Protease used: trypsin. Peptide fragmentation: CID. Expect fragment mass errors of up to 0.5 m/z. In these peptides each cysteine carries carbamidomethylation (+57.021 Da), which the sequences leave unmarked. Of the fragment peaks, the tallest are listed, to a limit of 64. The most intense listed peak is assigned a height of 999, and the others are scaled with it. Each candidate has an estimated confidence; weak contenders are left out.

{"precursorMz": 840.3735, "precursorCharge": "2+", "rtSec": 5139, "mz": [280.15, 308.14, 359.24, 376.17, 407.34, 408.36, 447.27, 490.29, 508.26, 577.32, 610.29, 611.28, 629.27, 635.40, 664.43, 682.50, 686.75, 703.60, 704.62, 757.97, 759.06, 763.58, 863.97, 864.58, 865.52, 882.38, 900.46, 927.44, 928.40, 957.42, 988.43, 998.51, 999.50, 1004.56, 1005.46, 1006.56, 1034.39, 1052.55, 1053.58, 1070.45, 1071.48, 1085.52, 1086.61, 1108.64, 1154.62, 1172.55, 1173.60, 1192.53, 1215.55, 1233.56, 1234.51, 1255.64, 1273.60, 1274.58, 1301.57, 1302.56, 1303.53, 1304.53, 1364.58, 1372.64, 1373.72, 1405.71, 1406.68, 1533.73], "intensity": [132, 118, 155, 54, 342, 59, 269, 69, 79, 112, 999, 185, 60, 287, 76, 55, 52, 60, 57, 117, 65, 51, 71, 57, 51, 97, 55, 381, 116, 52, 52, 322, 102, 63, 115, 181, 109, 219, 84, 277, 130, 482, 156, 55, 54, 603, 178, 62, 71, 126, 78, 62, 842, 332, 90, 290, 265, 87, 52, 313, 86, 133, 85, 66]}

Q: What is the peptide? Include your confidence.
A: CFVTSSAM[+15.9949]GIYGDQK [99%]

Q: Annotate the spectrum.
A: 610.29 is y5+, 1273.60 is y12+, 1172.55 is y11+, 1085.52 is y10+, 927.44 is y8+, 407.34 is b3+, 1274.58 is y12+ 13C, 998.51 is y9+, 1372.64 is y13+, 1070.45 is b10+, 447.27 is y4+, 1052.55 is b10-H2O+, 611.28 is y5+ 13C, 1173.60 is y11+ 13C, 1086.61 is y10+ 13C, 1405.71 is b13+, 280.15 is a2+, 1071.48 is b10+ 13C, 1233.56 is b11+, 308.14 is b2+, 928.40 is y8+ 13C, 577.32 is b5-H2O+, 999.50 is y9+ 13C, 882.38 is b8-H2O+, 1373.72 is y13+ 13C, 1406.68 is b13+ 13C, 1053.58 is b10-H2O+ 13C, 508.26 is b4+, 1234.51 is b11+ 13C, 664.43 is b6-H2O+, 1215.55 is b11-H2O+, 490.29 is b4-H2O+, 1533.73 is b14+, 1255.64 is y12-H2O+, 408.36 is b3+ 13C, 900.46 is b8+, 682.50 is b6+, 1154.62 is y11-H2O+, 686.75 is y13++, 957.42 is b9+

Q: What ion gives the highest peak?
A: Ion: y5+. m/z: 610.29. Corresponds to the last 5 residues (YGDQK), charge 1+.

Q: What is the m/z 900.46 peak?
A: The annotation at m/z 900.46 is b8+, which stands for the first 8 residues (CFVTSSAM), charge 1+.

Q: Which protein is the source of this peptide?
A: Cell division inhibitor SULA (sulA, Q6ML18, Bdellovibrio bacteriovorus), residues 110 to 124.

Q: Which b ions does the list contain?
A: b2, b3, b4, b6, b8, b9, b10, b11, b13 and b14.